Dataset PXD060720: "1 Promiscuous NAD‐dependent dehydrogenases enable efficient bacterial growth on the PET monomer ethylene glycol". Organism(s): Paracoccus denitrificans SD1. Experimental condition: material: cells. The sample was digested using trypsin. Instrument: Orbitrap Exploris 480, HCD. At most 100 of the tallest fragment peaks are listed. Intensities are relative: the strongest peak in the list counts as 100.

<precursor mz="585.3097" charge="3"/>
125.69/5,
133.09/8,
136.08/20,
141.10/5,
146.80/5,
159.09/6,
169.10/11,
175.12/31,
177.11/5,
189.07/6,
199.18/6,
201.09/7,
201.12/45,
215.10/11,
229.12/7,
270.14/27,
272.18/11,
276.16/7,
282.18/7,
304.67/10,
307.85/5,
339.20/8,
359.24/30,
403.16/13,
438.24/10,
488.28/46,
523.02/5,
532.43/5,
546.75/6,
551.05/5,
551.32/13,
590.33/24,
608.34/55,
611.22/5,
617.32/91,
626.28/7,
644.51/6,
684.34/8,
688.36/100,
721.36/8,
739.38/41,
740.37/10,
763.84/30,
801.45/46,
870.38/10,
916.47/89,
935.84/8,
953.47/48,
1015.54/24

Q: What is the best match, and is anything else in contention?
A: PATPALGMVDLAEEALR
Confidence: confident

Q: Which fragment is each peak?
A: a2 (141.10), b2 (169.10), y1 (175.12), internal GM (189.07), internal AE (201.09), internal DL-CO (201.12), internal VD (215.10), internal DL (229.12), b3 (270.14), internal PAL (282.18), internal PALG (339.20), y3 (359.24), internal GMVD (403.16), b5 (438.24), y4 (488.28), b6 (551.32), b7-H2O (590.33), b7 (608.34), y5 (617.32), y6 (688.36), b8 (739.38), y7 (801.45), y8 (916.47), b10 (953.47), y9 (1015.54)

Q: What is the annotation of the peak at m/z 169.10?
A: The signal at m/z 169.10 corresponds to b2, namely the first 2 residues (PA), charge 1+.

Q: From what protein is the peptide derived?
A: Sigma54 specific transcriptional regulator, Fis family (Pden_0224, A1AYJ4), residues 323 to 339.

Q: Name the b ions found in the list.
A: b2, b3, b5, b6, b7, b8 and b10.